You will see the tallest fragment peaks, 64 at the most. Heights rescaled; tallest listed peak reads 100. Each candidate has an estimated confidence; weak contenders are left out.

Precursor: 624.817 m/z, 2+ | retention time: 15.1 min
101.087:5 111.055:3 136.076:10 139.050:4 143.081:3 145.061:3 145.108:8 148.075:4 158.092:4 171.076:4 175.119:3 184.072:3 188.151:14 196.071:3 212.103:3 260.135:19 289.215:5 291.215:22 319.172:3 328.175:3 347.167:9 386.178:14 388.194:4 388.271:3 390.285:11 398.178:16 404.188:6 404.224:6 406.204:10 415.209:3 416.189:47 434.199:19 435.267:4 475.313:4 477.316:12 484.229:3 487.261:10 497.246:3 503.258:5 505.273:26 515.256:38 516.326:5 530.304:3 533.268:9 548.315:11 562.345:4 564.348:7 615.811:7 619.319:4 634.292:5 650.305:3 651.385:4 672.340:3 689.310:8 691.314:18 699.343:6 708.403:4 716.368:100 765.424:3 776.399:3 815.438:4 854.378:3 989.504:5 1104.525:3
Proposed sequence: [+144.1021]-DSSVPNTGTAR (almost certain, 99%)
Mods: an iTRAQ 4-plex tag on the N-terminus | Calculated monoisotopic mass: 1247.6228 Da | Bond coverage: 8 of 10 | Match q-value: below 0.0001 | Protein match: Complement C5 (C5, P01031) | Location: 1236-1246 | Precursor neutral mass: 1247.619 Da | Residues whose order the peaks leave open: G8-A10
Fragment ions: 145.11 -> whole tag | 158.09 -> y1-NH3 | 175.12 -> y1 | 212.10 -> int. PN | 260.14 -> b1 | 319.17 -> a2 | 347.17 -> b2 | 404.22 -> y4 | 406.20 -> a3 | 416.19 -> b3-H2O | 434.20 -> b3 | 487.26 -> y5-H2O | 505.27 -> y5 | 515.26 -> b4-H2O | 533.27 -> b4 | 615.81 -> parent-H2O^2 | 619.32 -> y6 | 699.34 -> y7-NH3 | 716.37 -> y7 | 815.44 -> y8 | 989.50 -> y10

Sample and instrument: Organism(s): Homo sapiens. Recorded for this sample: material: brain vessel tissue; groups in itraq mix: control and three intracranial aneurysm subgroups (pooled). Protease: trypsin. Precursors were fragmented using HCD; instrument: LTQ Orbitrap.